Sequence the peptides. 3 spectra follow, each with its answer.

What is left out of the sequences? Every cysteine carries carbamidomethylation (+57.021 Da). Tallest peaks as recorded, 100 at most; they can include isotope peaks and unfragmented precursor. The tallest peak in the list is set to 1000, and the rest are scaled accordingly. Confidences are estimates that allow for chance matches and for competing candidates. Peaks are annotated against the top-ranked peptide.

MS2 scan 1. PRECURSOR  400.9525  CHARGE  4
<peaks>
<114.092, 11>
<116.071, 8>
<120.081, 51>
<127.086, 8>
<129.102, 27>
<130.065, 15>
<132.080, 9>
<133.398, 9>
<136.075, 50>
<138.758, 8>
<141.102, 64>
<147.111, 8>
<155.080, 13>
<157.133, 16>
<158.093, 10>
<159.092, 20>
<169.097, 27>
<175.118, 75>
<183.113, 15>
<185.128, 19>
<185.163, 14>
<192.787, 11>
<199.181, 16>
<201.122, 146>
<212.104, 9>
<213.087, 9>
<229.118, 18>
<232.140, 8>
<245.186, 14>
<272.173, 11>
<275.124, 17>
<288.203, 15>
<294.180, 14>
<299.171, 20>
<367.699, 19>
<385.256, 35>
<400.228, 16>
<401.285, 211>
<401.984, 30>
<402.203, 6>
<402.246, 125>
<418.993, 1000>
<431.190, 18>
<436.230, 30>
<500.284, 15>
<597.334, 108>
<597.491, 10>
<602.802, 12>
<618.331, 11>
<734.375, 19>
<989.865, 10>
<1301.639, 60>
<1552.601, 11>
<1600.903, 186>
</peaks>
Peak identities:
175.12  y1
272.17  y2
385.26  y3
500.28  y4
597.33  y5
299.17  y5++
367.70  y6++
436.23  y7++
602.80  y10++
1301.64  y11
229.12  b2
158.09  y1-NH3
734.38  y13-H2O++
201.12  a2
431.19  int(PAFD)
120.08  imm(F)
Putative IDs:
* DIAPAFDHHPDLPR | very high
Explained intensity: 24%
Cleavages seen: 10 of 13
Protein: Putative quercetin 2,3-dioxygenase PA1205 (PA1205, Q9I4D3)
Position in protein: 147-160

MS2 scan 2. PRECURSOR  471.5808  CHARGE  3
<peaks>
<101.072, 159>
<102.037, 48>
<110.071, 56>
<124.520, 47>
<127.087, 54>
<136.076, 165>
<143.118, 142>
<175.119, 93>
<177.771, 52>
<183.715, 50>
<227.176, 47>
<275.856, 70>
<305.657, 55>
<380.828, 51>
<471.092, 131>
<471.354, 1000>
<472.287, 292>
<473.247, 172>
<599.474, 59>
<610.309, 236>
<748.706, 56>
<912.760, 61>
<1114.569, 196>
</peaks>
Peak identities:
175.12  y1
473.25  y4
610.31  y5
305.66  y5++
1114.57  y9
101.07  a2
227.18  int(LL)
110.07  imm(H)
136.08  imm(Y)
Putative IDs:
* GAGLLDYIHSPNR | high
Explained intensity: 36%
Cleavages seen: 4 of 12
Protein: Formate dehydrogenase-N subunit alpha (fdnG, A0A4U0KCA3)
Position in protein: 96-108

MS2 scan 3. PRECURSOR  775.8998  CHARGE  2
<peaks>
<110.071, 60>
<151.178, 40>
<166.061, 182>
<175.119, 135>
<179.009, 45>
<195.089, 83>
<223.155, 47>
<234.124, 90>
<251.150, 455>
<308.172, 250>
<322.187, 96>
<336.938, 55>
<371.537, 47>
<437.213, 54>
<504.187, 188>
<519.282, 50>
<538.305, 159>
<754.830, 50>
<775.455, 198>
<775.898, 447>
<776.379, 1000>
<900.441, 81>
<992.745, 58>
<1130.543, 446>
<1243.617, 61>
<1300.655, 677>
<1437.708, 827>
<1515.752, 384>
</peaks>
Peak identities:
175.12  y1
1130.54  y10
1243.62  y11
1300.66  y12
1437.71  y13
251.15  b2
308.17  b3
223.16  a2
775.90  prec++
195.09  int(HG)
110.07  imm(H)
Putative IDs:
* IHGITEETTTGVHR | high
Explained intensity: 56%
Cleavages seen: 5 of 13
Protein: Adenosylhomocysteinase (ahcY, Q9I685)
Position in protein: 158-171

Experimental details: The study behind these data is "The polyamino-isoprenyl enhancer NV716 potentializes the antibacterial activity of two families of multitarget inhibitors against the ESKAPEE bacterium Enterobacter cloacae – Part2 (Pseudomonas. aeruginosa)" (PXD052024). Material from Pseudomonas aeruginosa BWHPSA046 was analysed. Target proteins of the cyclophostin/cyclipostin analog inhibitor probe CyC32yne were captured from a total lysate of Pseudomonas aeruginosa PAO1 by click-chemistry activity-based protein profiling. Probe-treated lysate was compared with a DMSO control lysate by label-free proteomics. Protein digestion was performed with trypsin. The mass spectrometer used for acquisition was Q Exactive Plus. The peak lists were processed by MaxQuant, which moves fragments of known charge to their 1+ m/z.